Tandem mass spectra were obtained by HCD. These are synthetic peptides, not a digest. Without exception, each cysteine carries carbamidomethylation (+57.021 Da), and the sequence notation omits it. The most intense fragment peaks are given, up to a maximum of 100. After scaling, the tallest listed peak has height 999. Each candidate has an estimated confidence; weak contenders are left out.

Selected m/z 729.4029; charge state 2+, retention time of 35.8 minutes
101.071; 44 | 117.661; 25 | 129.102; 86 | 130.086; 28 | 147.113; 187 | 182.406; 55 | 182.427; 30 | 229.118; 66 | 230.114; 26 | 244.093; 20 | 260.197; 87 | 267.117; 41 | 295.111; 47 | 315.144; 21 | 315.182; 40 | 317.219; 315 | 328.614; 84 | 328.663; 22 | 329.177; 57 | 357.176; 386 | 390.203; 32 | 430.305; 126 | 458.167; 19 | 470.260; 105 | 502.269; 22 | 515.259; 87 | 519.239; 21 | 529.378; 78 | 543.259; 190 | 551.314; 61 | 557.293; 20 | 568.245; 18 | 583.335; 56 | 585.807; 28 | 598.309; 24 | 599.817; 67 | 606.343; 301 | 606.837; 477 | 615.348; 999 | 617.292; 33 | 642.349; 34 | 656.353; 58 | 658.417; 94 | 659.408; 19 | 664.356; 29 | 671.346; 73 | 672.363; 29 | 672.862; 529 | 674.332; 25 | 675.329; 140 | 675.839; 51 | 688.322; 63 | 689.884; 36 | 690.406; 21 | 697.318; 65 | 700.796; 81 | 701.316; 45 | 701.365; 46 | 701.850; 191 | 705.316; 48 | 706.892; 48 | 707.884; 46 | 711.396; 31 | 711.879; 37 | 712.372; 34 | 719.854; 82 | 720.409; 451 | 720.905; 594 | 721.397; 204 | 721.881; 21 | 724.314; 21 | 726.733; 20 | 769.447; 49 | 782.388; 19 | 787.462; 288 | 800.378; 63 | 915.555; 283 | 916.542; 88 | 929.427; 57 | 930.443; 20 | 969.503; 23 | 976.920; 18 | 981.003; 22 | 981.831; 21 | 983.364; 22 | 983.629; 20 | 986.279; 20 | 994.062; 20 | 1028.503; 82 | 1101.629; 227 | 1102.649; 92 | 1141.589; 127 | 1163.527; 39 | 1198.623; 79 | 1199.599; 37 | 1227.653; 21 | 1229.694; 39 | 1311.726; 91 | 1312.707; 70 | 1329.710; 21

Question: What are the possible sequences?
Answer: IDQWKEEVIGLK
ID confidence: 99%

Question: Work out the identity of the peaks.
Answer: 101.071 immonium Q | 129.102 y1-H2O | 130.086 y1-NH3 | 147.113 y1 | 229.118 b2 | 244.093 int DQ | 260.197 y2 | 315.144 int QW | 315.182 int WK | 317.219 y3 | 329.177 a3 | 357.176 b3 | 430.305 y4 | 515.259 a4 | 529.378 y5 | 543.259 b4 | 551.314 y9++ | 599.817 b10++ | 606.343 y10-H2O++ | 606.837 y10-NH3++ | 615.348 y10++ | 656.353 b11++ | 658.417 y6 | 664.356 y11-NH3++ | 671.346 b5 | 672.862 y11++ | 720.409 prec-H2O++ | 720.905 prec-H2O++ 13C | 769.447 y7-H2O | 782.388 b6-H2O | 787.462 y7 | 800.378 b6 | 915.555 y8 | 929.427 b7 | 1028.503 b8 | 1101.629 y9 | 1141.589 b9 | 1198.623 b10 | 1229.694 y10

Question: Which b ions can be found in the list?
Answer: b2, b3, b4, b5, b6, b7, b8, b9, b10 and b11.

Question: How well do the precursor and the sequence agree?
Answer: Theoretical m/z = 729.4036, thus error = -0.9 ppm.

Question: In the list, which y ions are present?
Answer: y1, y2, y3, y4, y5, y6, y7, y8, y9, y10 and y11.